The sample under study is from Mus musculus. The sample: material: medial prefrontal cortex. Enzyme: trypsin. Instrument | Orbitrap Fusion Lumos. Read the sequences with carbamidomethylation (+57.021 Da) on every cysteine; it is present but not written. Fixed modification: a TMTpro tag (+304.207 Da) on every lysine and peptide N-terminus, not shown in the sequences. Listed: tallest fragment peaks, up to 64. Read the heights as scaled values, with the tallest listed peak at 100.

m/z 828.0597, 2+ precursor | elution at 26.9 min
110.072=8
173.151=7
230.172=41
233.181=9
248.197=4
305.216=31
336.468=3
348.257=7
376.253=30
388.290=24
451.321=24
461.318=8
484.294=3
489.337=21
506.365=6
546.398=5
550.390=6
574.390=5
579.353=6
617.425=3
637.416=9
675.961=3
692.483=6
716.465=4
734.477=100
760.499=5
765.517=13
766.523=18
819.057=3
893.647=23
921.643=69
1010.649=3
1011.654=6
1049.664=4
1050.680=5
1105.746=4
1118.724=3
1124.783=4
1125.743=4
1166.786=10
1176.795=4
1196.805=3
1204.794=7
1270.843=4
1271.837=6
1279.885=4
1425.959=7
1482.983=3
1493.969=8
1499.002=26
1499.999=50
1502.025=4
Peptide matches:
1) ALKPSVK (very strong)
Modifications: only the fixed ones
Molecular formula: C58[13C]21H138N12[15N]6O18
Mass error: +5.2 ppm
Bonds covered: 5 of 6
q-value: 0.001
Protein: Serine racemase (Srr, Q9QZX7)
Position in protein: 199-205
Taxon: Mus musculus
Residues whose order the peaks leave open: P4-S5
Fragment ions: y1 451.321; y2 550.390; y4 734.477; y5 1166.786; b1 376.253; b2 489.337; b3 921.643; b6 1204.794; y4-H2O 716.465; a1 348.257; a3 893.647; a6 1176.795; p-H2O^2 819.057; internal LK 546.398; cleaved tag 305.216